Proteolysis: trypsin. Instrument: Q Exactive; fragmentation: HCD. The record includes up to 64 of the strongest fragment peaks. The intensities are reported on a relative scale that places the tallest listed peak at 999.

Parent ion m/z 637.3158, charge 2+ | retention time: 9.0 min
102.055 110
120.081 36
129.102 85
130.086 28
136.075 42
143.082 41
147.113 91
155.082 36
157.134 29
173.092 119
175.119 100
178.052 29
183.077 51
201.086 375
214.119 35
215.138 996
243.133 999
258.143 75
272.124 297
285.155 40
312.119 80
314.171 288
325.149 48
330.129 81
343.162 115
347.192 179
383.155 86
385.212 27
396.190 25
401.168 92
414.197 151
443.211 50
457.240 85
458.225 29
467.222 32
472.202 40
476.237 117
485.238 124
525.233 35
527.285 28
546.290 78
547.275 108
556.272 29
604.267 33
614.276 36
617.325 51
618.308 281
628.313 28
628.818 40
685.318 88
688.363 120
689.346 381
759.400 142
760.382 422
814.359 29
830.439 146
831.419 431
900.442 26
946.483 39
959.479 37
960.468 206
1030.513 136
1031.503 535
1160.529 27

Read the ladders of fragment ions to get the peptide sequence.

A precursor at m/z 637.3158 with charge 2+ means a neutral mass of 1272.617 Da.

The y-ion series, read from the C-terminus, with a start of 19.018 (water plus a proton):
y1 147.113: +128.095 = K
y3 347.192: +200.079 = a gap that fits A + E (order open)
y4 476.237: +129.045 = maybe E
y5 547.275: +71.038 = A
y6 618.308: +71.033 = A
y7 689.346: +71.038 = A
y8 760.382: +71.036 = A
y9 831.419: +71.037 = A
y10 960.468: +129.049 = E
y11 1031.503: +71.035 = A
y12 1160.529: +129.026 = E
From the end of the y ladder to the whole peptide (MH+): 113.10 = L/I

In the b series, reading runs from the N-terminus and begins at a proton (1.007):
b2 243.133: +242.126 = a gap that fits E + L/I, or K + N (order open)
b3 314.171: +71.038 = A
b4 443.211: +129.040 = E

Reading, N- to C-terminus: LEAEAAAAA{129.045}{200.079}K (unresolved stretches are given as masses). L stands for leucine or isoleucine, which have the same mass.

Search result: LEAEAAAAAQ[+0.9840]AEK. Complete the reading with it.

129.045 = Q[+0.9840] (calculated 129.043)
200.079 = AE (calculated 200.080)
Peptide mass: 1272.620 Da (calculated).

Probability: 0.98
Ion assignments: {"Imm-E": 102.055, "y1-18": 129.102, "y1-17": 130.086, "int AA": 143.082, "y1": 147.113, "int EA-28": 173.092, "int EA-18": 183.077, "int EA": 201.086, "int AAA": 214.119, "a2": 215.138, "b2": 243.133, "y2-18": 258.143, "int AEA": 272.124, "int AAAA": 285.155, "int EAE-18": 312.119, "b3": 314.171, "int EAE": 330.129, "int AEAA": 343.162, "y3": 347.192, "int EAEA": 401.168, "b4": 443.211, "y4-18": 458.225, "y4": 476.237, "y5": 547.275, "y6": 618.308, "precursor-18^2": 628.313, "precursor-18^2 13C": 628.818, "y7": 689.346, "y8": 760.382, "y9": 831.419, "y10": 960.468, "y11": 1031.503, "y12": 1160.529}